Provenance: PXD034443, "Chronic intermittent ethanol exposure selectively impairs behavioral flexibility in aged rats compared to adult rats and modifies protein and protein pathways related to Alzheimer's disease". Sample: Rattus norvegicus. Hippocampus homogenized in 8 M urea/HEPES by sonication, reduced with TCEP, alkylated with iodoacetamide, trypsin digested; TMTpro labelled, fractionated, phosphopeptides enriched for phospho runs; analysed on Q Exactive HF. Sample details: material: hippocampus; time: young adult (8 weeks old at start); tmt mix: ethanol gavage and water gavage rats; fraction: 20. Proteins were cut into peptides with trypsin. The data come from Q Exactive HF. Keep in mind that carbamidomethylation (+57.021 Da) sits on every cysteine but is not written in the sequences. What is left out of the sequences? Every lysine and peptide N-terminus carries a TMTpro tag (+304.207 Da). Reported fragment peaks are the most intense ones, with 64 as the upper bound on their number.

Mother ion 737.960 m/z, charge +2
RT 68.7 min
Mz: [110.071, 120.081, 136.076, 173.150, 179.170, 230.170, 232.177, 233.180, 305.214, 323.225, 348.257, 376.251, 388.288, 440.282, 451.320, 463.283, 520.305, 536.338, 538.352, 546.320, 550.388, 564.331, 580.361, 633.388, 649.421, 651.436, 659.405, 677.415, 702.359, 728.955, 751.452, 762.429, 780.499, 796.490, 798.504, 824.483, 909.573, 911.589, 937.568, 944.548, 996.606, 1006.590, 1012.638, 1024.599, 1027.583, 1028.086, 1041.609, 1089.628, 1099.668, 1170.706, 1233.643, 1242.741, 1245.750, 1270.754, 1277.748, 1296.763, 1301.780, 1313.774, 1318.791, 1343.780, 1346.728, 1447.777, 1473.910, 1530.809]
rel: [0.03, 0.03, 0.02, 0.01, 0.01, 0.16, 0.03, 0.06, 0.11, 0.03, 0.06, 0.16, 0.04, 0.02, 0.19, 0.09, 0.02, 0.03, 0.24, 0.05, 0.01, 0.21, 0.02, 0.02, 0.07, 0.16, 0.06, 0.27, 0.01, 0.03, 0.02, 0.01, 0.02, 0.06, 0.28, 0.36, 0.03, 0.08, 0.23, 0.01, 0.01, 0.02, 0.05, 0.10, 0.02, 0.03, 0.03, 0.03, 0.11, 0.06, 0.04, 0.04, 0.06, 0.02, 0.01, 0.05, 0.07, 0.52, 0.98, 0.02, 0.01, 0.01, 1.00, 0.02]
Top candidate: ASTIFLSK
Match probability: 99%
Mods: only the fixed ones | Calculated mass: 1473.9052 Da | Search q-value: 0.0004 | Measured neutral mass: 1473.905 Da
Assignments:
824.483	b5
798.504	y4
677.415	b4
538.352	y2
937.568	b6
564.331	b3
451.320	y1
376.251	b1
651.436	y3
305.214	tag ion
1099.668	y7
1024.599	b7
463.283	b2
911.589	y5
649.421	a4
659.405	b4-H2O
796.490	a5
348.257	a1
546.320	b3-H2O
1012.638	y6
536.338	a3
120.081	immonium F
909.573	a6
728.955	precursor-H2O++
1006.590	b7-H2O
780.499	y4-H2O
996.606	a7